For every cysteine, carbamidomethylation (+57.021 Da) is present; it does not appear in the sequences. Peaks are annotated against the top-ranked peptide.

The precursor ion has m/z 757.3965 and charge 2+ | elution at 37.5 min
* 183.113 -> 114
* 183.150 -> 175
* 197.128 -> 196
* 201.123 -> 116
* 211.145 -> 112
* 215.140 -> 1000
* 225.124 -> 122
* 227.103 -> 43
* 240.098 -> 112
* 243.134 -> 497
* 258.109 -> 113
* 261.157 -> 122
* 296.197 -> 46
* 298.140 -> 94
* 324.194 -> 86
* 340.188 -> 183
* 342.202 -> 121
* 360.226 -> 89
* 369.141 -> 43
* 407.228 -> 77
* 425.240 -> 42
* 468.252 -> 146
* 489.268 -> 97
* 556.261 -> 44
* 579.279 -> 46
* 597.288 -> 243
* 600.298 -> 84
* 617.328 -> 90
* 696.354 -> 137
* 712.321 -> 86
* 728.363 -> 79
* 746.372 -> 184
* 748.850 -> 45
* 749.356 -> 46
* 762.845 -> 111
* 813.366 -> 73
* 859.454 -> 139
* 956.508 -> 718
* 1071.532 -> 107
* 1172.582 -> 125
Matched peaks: 261.157: y2 +NK, 360.226: y3 +V, 489.268: y4 +E, 617.328: y5 +Q, 746.372: y6 +E, 859.454: y7 +L, 956.508: y8 +P, 1071.532: y9 +D, 1172.582: y10 +T, 243.134: b2 +EI, 342.202: b3 +V, 600.298: y5-NH3, 728.363: y6-H2O, 225.124: b2-H2O, 324.194: b3-H2O, 425.240: b4-H2O, 215.140: a2, 183.113: int. VT-H2O, 183.150: int. PL-CO, 201.123: int. VT, 211.145: int. PL, 240.098: int. EQ-H2O, 258.109: int. EQ, 340.188: int. PLE, 597.288: int. PLEQE, 696.354: int. PLEQEV
Plausible peptides:
1) EIVTDPLEQEVNK, probability 90%
Mods: none
Calculated mass: 1512.7672 Da
Error: +7.5 ppm
Explained intensity: 82%
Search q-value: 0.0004
Cleavage: one end was not made by the enzyme
Residues the ladder does not order: E1-I2, N12-K13

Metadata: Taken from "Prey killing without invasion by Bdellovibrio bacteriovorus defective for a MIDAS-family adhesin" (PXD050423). Sample conditions: organism: Escherichia coli prey with Bdellovibrio bacteriovorus predator; strain: B. bacteriovorus HD100 Δbd0875 on E. coli S17-1; material: empty bdelloplasts enriched by Percoll gradient; genotype: predator deletion of bd0875 (MIDAS adhesin). Proteolysis was carried out with trypsin. Tandem mass spectra were obtained on Q Exactive by means of HCD fragmentation.